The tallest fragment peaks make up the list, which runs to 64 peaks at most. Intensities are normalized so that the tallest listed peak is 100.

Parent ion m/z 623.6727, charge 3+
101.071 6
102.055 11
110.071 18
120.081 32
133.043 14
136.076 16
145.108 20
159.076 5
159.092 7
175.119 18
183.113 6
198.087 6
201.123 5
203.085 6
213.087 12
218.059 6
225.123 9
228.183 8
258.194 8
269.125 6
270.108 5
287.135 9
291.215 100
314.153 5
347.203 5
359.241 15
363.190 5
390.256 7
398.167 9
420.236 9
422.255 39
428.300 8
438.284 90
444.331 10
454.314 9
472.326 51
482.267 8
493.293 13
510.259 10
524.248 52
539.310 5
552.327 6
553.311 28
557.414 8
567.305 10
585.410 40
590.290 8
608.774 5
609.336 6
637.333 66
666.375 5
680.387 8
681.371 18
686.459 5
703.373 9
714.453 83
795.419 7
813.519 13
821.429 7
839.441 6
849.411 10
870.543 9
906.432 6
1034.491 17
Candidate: (itraq4)-LTLLEVGC(cam)GTGAN(deam)FK(itraq4), 98%
Modifications: an iTRAQ 4-plex tag on the N-terminus, carbamidomethylation on C8, deamidation on N13 and an iTRAQ 4-plex tag on K15; Error: +0.3 ppm; Explained intensity: 56%; Bond coverage: 12 of 14; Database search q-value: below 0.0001; Observed mass: 1867.996 Da; Residues the ladder does not order: G9-T10, G11-A12
Matched peaks: imm. E (102.055), imm. F (120.081), imm. C(cam) (133.043), whole tag (145.108), internal GT (159.076), internal GC(cam) (218.059), b1+ (258.194), internal GTGA (287.135), y1+ (291.215), b2+ (359.241), y2+ (438.284), a3+ (444.331), b3-H2O+ (454.314), b3+ (472.326), y3+ (553.311), a4+ (557.414), b4+ (585.410), y5+ (681.371), a5+ (686.459), b5+ (714.453), b6+ (813.519), y7-H2O+ (821.429), y7+ (839.441), b7+ (870.543)

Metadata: Sample species: Mus musculus. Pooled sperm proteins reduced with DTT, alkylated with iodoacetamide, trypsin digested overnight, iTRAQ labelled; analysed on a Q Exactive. Sample conditions: material: sperm; itraq mix: Cmtm4 knockout and wild type. The protein sample was treated with trypsin for digestion. Measurements were performed with Q Exactive as the instrument.